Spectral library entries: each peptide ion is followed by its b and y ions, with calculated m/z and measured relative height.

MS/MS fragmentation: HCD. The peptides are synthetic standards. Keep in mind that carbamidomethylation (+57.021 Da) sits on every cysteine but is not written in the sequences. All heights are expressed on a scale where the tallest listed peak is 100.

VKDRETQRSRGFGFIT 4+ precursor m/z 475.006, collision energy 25
120.07	36	y1
228.17	1	b2
233.15	1	y2
343.20	1	b3
419.57	1	b10(3+)
506.60	3	b13(3+)
507.28	1	b8(2+)
518.94	1	y13(3+)
555.63	77	b14(3+)
557.29	4	y14(3+)
593.32	100	b15(3+)
599.98	5	y15(3+)
628.34	1	b5
635.34	1	y11(2+)
759.40	1	b13(2+)
832.93	2	b14(2+)

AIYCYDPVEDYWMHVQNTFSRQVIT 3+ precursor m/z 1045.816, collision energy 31
120.07	1	y1
185.13	56	b2
233.15	2	y2
348.19	42	b3
508.22	21	b4
616.38	6	y5
671.29	3	b5
703.41	13	y6
715.38	10	y12(2+)
780.90	5	y13(2+)
786.31	13	b6
850.48	11	y7
873.94	3	y14(2+)
951.53	7	y8
955.47	16	y15(2+)
1012.99	8	y16(2+)
1065.57	19	y9
1077.51	11	y17(2+)
1127.04	3	y18(2+)
1175.57	100	y19(2+)
1193.63	36	y10
1233.08	23	y20(2+)
1292.70	20	y11
1314.61	20	y21(2+)
1394.63	7	y22(2+)
1429.75	22	y12
1476.16	5	y23(2+)
1560.80	12	y13
1746.87	2	y14

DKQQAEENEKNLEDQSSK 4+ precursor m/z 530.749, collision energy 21
147.11	3	y1
225.12	4	y4(2+)
234.14	3	y2
244.13	8	b2
250.63	11	b4(2+)
282.63	8	y5(2+)
286.15	29	b5(2+)
321.18	8	y3
350.67	37	b6(2+)
372.19	5	b3
403.70	6	y7(2+)
415.19	16	b7(2+)
449.24	10	y4
474.22	6	y12(3+)
500.25	25	b4
517.24	8	y13(3+)
519.58	11	b13(3+)
524.77	8	y9(2+)
536.73	6	b9(2+)
540.92	12	y14(3+)
557.92	3	b14(3+)
564.26	64	y5
571.28	17	b5
583.60	3	y15(3+)
589.29	14	y10(2+)
600.78	7	b10(2+)
626.29	8	y16(3+)
646.31	71	y11(2+)
657.80	42	b11(2+)
693.30	24	y6
700.33	18	b6
710.83	100	y12(2+)
714.34	33	b12(2+)
775.35	62	y13(2+)
778.86	7	b13(2+)
806.39	3	y7
810.87	10	y14(2+)
829.37	5	b7

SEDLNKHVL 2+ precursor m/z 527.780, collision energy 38
132.10	10	y1
217.08	100	b2
231.17	21	y2
305.69	3	y5(2+)
332.11	77	b3
368.23	55	y3
412.70	12	b7(2+)
419.74	9	y7(2+)
445.19	5	b4
484.26	3	y8(2+)
496.32	10	y4
559.24	4	b5
610.37	18	y5
687.33	4	b6
723.45	9	y6
824.39	7	b7
838.48	21	y7
923.46	2	b8
967.52	2	y8

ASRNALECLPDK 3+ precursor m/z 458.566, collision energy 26
147.11	9	y1
159.08	3	b2
180.10	1	y3(2+)
215.11	1	b4(2+)
250.63	12	b5(2+)
262.14	7	y2
307.17	6	b6(2+)
315.18	2	b3
316.66	5	y5(2+)
359.19	100	y3
371.70	5	b7(2+)
381.18	2	y6(2+)
429.22	14	b4
437.72	3	y7(2+)
451.71	3	b8(2+)
472.28	29	y4
500.26	74	b5
608.31	3	y10(2+)
613.34	40	b6
632.31	54	y5
651.83	13	y11(2+)
742.38	18	b7
761.35	74	y6
874.43	5	y7
902.41	6	b8

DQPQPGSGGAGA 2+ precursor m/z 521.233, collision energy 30
147.08	39	y2
218.11	9	y3
244.09	44	b2
332.16	7	y5
341.15	5	b3
469.20	13	b4
476.21	5	y7
573.26	100	y8
798.37	12	y10
824.35	7	b9
895.39	7	b10

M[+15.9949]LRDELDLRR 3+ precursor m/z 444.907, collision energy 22
175.12	3	y1
222.66	100	y3(2+)
280.17	1	y4(2+)
331.15	1	b5(2+)
331.22	1	y2
336.71	10	y5(2+)
401.23	11	y6(2+)
417.23	1	b3
458.75	1	y7(2+)
532.25	6	b4
559.33	1	y4
579.80	3	b9(2+)
661.30	5	b5
774.38	1	b6
889.41	28	b7